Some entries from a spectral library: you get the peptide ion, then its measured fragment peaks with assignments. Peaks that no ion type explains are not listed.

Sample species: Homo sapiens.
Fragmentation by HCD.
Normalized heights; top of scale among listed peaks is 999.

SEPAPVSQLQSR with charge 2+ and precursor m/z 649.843
[
141.103 = 147 = internal PA-CO
169.098 = 315 = internal PA
169.134 = 87 = internal PV-CO
175.120 = 16 = y1
189.088 = 159 = a2
197.129 = 80 = internal PV
217.083 = 175 = b2
262.151 = 33 = y2
268.167 = 20 = internal APV
314.136 = 111 = b3
385.173 = 74 = b4
390.207 = 20 = y3
449.242 = 19 = y8-NH3²⁺
457.759 = 999 = y8²⁺
493.275 = 65 = y9²⁺
503.290 = 28 = y4
541.804 = 475 = y10²⁺
631.354 = 37 = y5
718.386 = 366 = y6
914.509 = 922 = y8
985.543 = 81 = y9
1082.596 = 217 = y10
]
Reliability: very high